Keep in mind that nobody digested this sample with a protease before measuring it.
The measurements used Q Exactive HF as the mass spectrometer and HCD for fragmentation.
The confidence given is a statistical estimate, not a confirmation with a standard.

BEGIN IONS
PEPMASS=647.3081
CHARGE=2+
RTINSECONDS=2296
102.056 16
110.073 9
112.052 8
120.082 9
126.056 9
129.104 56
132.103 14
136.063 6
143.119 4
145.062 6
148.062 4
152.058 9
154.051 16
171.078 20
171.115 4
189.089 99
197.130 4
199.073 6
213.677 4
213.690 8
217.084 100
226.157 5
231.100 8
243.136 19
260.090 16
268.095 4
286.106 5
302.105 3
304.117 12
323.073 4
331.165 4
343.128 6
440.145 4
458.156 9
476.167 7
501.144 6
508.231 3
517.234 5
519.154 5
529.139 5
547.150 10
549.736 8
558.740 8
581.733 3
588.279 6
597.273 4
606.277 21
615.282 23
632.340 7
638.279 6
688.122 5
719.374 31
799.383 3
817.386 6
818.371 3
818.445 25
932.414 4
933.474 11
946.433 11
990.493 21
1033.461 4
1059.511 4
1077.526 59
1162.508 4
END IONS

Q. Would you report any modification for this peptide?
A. Nope.

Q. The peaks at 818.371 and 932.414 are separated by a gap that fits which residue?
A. The peaks are 114.043 apart, matching asparagine (N) with residue mass 114.043.

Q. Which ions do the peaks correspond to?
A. {"132.103": "y_1 +L", "632.340": "y_5", "719.374": "y_6 +S", "818.445": "y_7 +V", "933.474": "y_8 +D", "990.493": "y_9 +G", "1077.526": "y_10 +S", "217.084": "b_2 +SE", "304.117": "b_3 +S", "476.167": "b_5 +GD", "818.371": "b_8 +VSR", "932.414": "b_9 +N", "1033.461": "b_10 +T", "517.234": "b_10^2", "1162.508": "b_11 +E", "243.136": "y_2-H2O", "1059.511": "y_10-H2O", "199.073": "b_2-H2O", "286.106": "b_3-H2O", "343.128": "b_4-H2O", "458.156": "b_5-H2O", "508.231": "b_10-H2O^2", "189.089": "a_2", "145.062": "int(SG)", "231.100": "int(TE)", "260.090": "int(SGD)", "102.056": "Imm-E"}

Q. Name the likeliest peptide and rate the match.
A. SESGDVSRNTEL
Probability correct: 99%

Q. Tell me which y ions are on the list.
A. y1, y5, y6, y7, y8, y9 and y10.

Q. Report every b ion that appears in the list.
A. b2, b3, b5, b8, b9, b10 and b11.